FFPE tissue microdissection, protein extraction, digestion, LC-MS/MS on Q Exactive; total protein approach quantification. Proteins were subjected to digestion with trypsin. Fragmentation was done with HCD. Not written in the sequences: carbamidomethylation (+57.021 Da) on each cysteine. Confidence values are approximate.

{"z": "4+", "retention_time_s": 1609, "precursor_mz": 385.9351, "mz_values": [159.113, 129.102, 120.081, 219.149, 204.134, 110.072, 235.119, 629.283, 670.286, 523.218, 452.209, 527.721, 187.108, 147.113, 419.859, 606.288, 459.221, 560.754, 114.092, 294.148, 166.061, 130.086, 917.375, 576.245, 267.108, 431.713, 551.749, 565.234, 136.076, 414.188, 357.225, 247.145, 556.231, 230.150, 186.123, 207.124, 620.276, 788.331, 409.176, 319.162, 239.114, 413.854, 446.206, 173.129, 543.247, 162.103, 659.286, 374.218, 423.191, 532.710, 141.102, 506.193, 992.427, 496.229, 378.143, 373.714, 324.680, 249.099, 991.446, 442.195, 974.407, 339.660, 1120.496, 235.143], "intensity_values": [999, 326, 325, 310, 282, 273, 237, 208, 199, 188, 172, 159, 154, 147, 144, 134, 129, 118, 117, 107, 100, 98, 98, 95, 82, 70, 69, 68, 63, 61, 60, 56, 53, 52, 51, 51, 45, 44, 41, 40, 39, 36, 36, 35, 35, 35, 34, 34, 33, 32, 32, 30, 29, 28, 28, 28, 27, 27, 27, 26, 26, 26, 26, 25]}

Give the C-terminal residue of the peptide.
Lysine, symbol K.

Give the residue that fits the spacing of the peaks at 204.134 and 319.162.
Observed 115.028, residue mass 115.027, matched to aspartate (D).

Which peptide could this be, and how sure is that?
SVPHEEYRSHDGK [confident, 99%]

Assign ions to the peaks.
y1 147.113, y2 204.134, y3 319.162, y5 543.247, y7++ 431.713, y8 991.446, y8++ 496.229, y9 1120.496, y9++ 560.754, y10++ 629.283, y10+++ 419.859, y11+++ 452.209, b2 187.108, y1-H2O 129.102, y1-NH3 130.086, y2-H2O 186.123, y9-H2O++ 551.749, y10-H2O++ 620.276, a2 159.113, internal PH-CO 207.124, internal PH 235.119, internal HE-CO 239.114, internal HE-H2O 249.099, internal HE 267.108, immonium H 110.072, immonium Y 136.076

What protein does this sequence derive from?
Myelin expression factor 2 (MYEF2, Q9P2K5), residues 311 to 323.